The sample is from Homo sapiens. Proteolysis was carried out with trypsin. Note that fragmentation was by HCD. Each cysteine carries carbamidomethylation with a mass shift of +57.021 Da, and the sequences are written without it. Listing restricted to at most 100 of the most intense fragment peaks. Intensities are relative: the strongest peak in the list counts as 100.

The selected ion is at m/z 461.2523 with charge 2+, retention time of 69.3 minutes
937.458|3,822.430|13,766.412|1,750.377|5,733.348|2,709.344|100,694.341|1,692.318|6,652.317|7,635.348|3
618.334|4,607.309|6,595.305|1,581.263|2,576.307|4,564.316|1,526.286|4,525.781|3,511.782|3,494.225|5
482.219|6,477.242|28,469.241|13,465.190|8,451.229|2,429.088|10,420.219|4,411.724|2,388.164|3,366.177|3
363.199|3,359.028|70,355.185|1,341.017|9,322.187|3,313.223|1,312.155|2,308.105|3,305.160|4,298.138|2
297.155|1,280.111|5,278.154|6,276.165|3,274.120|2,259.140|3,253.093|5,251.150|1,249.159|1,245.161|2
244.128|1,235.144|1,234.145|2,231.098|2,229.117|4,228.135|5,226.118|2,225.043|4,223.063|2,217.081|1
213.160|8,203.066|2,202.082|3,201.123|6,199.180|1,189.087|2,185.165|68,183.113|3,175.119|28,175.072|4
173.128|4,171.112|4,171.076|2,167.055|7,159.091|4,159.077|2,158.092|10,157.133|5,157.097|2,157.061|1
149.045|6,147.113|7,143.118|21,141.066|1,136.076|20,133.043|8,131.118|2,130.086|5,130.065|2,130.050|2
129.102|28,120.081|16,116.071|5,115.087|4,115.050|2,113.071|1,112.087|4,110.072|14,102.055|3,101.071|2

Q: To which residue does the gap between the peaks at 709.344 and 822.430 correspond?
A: Difference 113.086, in line with leucine or isoleucine (L/I) (residue mass 113.084).

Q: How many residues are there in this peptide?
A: Residue count: 8.

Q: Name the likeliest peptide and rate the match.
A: VIGGICFR (confidence 99%)

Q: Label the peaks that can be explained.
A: 112.087 immonium R-NH3, 120.081 immonium F, 133.043 immonium C(cam), 158.092 y1-NH3, 175.119 y1, 185.165 a2, 213.160 b2, 228.135 internal IGG, 305.160 y2-NH3, 322.187 y2, 388.164 internal GGIC, 411.724 y7++, 465.190 y3-NH3, 482.219 y3, 595.305 y4, 652.317 y5, 692.318 y6-NH3, 709.344 y6, 822.430 y7

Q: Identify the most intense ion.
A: Ion: y6. m/z: 709.344. Corresponds to the last 6 residues (GGICFR), charge 1+.

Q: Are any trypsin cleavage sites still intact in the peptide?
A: No.

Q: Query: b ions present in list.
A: b2.